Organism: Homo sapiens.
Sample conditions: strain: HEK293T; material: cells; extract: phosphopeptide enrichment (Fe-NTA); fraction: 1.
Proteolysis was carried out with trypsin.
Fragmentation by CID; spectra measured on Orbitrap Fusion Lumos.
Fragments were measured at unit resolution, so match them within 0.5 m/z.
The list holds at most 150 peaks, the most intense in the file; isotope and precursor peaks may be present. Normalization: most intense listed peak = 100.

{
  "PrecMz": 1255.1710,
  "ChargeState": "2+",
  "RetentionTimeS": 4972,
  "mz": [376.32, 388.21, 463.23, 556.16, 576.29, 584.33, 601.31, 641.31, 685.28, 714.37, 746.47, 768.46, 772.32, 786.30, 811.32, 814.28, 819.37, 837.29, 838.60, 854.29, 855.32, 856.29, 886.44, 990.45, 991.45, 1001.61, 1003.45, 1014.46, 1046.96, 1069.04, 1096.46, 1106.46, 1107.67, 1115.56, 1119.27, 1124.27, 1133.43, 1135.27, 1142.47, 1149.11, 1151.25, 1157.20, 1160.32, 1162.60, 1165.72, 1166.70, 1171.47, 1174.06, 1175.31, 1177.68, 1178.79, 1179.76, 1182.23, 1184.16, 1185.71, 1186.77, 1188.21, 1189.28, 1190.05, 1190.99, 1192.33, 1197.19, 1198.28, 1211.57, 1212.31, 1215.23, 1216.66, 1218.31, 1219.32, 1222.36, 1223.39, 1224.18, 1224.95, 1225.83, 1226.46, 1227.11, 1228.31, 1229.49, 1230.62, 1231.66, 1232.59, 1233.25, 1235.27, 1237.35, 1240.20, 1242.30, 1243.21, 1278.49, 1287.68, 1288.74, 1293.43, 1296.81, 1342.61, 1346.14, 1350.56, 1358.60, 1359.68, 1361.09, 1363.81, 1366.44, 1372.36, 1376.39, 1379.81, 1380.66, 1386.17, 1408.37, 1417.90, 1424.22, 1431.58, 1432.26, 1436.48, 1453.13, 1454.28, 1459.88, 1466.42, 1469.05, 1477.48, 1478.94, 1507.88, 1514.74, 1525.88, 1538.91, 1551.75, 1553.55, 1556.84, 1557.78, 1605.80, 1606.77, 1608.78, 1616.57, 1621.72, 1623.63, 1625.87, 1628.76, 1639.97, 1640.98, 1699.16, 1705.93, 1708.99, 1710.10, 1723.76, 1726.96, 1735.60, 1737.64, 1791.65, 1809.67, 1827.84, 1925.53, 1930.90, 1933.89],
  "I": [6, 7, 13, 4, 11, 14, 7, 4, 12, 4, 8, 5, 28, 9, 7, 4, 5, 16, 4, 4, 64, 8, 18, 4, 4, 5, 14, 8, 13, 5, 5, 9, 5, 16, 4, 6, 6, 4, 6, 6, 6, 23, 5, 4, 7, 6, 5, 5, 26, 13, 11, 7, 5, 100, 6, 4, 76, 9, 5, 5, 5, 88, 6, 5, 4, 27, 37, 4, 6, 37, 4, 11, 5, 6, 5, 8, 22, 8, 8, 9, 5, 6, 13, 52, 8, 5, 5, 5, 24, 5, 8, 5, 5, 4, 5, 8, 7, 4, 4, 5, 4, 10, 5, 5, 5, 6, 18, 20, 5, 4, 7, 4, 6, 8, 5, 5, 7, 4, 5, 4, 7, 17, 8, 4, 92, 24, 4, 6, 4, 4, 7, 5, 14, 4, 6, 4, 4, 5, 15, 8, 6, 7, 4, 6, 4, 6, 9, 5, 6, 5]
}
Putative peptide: [TMT6plex]-ASPVTTS[Phospho]PTAATTQNPVLSK[TMT6plex] (95%)
Modifications: a TMT 6/10/11-plex tag on the N-terminus, phosphorylation on S7 and a TMT 6/10/11-plex tag on K20
Monoisotopic mass: 2508.3242 Da
Backbone bonds with an ion: 15 of 19
Organism: Homo sapiens
Order not shown by the fragments: A1-S2, P3-V4, P8-T9, P16-V17
Ions assigned: 376.32: y1, 463.23: y2, 576.29: y3, 772.32: y5, 886.44: y6, 1014.46: y7, 1115.56: y8, 1216.66: y9, 1287.68: y10, 1358.60: y11, 1556.84: y13, 1723.76: y14, 388.21: b2, 584.33: b4, 685.28: b5, 786.30: b6, 1222.36: b10, 1623.63: b14, 1933.89: b17, 1625.87: y14-H3PO4, 1726.96: y15-H3PO4, 1827.84: y16-H3PO4, 768.46: b6-H2O, 855.32: b7-H3PO4, 1133.43: b9-H2O, 1525.88: b14-H3PO4, 1605.80: b14-H2O, 1606.77: b14-NH3, 856.29: b7-H3PO4 13C, 1223.39: b10 13C, 1288.74: y10 13C, 1359.68: y11 13C, 1557.78: y13 13C